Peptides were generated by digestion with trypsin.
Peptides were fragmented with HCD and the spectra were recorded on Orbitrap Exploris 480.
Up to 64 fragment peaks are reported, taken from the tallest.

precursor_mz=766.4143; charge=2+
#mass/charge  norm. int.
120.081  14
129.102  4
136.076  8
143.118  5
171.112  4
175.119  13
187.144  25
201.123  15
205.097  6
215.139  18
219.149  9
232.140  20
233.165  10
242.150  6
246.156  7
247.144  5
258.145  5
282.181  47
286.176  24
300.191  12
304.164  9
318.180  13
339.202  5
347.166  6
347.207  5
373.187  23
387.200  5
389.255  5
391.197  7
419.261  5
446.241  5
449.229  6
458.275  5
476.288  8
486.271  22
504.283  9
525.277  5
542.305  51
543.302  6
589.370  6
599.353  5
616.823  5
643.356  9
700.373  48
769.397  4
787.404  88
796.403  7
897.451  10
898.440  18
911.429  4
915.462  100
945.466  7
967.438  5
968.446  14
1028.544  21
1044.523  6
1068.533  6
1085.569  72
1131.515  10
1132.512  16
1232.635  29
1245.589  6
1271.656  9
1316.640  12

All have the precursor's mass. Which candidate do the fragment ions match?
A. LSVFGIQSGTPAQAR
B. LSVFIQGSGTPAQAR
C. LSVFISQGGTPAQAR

The answer is LSVFGIQSGTPAQAR, option A. Matched ions (b and y): 14 for A, 11 for B and 10 for C.

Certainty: 99%
Peak annotations: 915.46: y9; 787.40: y8; 1085.57: y11; 542.31: y5; 700.37: y7; 282.18: b3-H2O; 1232.64: y12; 486.27: b5-H2O; 1028.54: y10; 898.44: y9-NH3; 201.12: b2; 120.08: F immonium; 318.18: internal FGI; 175.12: y1; 300.19: b3; 897.45: y9-H2O; 643.36: y6; 219.15: internal VF-CO; 304.16: internal VFG; 504.28: b5; 476.29: a5; 391.20: internal SVFG; 246.16: y2; 205.10: internal FG; 1068.53: y11-NH3; 449.23: y9-H2O(2+); 242.15: internal IQ; 446.24: internal FGIQ; 247.14: internal VF; 143.12: internal GI-CO; 616.82: y12(2+); 599.35: b6-H2O; 525.28: y5-NH3; 171.11: internal GI; 769.40: y8-H2O